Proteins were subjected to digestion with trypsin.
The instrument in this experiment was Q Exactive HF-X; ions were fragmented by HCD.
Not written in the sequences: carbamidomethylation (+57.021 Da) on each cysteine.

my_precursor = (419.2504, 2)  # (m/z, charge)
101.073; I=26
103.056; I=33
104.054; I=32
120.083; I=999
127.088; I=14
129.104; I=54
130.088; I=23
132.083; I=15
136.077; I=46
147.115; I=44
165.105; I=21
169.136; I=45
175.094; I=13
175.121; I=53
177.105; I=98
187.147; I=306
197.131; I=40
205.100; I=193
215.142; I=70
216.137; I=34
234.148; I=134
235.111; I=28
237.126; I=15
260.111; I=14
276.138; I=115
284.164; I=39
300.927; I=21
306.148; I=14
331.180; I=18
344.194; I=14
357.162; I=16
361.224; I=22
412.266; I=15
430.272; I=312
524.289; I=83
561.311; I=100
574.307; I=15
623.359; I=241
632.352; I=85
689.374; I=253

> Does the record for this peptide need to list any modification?
Modifications to report: none.

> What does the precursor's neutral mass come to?
836.486 Da. Working: subtract the proton mass 1.00728 from the m/z, then multiply by 2.

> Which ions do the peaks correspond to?
y_1 = 175.12, y_3 = 361.22, y_4 = 524.29, y_5 = 623.36, b_2 = 215.14, y_3-NH3 = 344.19, b_2-H2O = 197.13, a_2 = 187.15, Imm-Y = 136.08

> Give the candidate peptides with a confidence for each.
TIVYSVR
Confidence: 0.99

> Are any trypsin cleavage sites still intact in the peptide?
None were missed.

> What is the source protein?
RNA-binding protein KhpA (khpA, A0A2R8A183, Carnobacterium divergens), residues 60 to 66 (not unique: other genes encoding it, 1).